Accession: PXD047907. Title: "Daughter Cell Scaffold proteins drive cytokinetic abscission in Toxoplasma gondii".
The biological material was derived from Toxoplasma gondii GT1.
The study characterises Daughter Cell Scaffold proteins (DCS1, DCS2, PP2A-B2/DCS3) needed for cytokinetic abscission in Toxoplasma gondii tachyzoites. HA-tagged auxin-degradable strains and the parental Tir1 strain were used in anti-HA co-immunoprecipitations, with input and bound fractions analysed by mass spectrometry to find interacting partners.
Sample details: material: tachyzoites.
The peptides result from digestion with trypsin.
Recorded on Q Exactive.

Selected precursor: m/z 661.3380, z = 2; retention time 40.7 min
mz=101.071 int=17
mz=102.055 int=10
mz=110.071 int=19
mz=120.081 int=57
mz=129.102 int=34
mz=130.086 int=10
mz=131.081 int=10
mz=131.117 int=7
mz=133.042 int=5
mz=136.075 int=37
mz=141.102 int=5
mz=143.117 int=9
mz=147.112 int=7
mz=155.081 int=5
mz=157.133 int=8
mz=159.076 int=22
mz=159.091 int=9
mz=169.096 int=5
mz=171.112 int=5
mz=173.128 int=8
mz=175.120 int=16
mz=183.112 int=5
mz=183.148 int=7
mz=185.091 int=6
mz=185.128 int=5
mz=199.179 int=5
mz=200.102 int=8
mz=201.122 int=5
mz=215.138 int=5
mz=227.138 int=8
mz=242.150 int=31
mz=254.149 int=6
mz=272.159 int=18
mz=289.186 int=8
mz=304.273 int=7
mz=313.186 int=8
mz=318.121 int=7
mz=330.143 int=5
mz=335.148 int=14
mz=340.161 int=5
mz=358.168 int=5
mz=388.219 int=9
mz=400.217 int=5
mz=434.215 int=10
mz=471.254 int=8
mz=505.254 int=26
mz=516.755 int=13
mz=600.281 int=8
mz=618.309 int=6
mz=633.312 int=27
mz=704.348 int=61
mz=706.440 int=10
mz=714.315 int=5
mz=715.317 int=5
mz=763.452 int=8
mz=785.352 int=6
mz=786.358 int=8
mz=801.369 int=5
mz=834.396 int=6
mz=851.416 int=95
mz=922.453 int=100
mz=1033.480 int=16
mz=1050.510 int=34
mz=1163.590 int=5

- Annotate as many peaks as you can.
  175.120 y1, 335.148 y2, 434.215 y3, 505.254 y4, 633.312 y5, 704.348 y6, 851.416 y7, 922.453 y8, 1050.510 y9, 1163.590 y10, 159.076 b2, 272.159 b3, 400.217 b4, 471.254 b5, 318.121 y2-NH3, 834.396 y7-NH3, 1033.480 y9-NH3, 254.149 b3-H2O, 131.081 a2, 143.117 internal-AV-CO, 157.133 internal-AL-CO, 171.112 internal-AV, 185.128 internal-AL, 200.102 internal-QA, 242.150 internal-LQ, 313.186 internal-ALQ, 101.071 Imm-Q, 120.081 Imm-F, 133.042 Imm-C(cam)

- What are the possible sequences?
  SALQAFAQAVC(+57.02)R (prob. 99%)

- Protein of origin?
  Anamorsin homolog (TGGT1_216900, S7ULY0), residues 215 to 226.

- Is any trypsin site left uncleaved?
  No site was missed.

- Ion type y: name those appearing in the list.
  y1, y2, y3, y4, y5, y6, y7, y8, y9 and y10.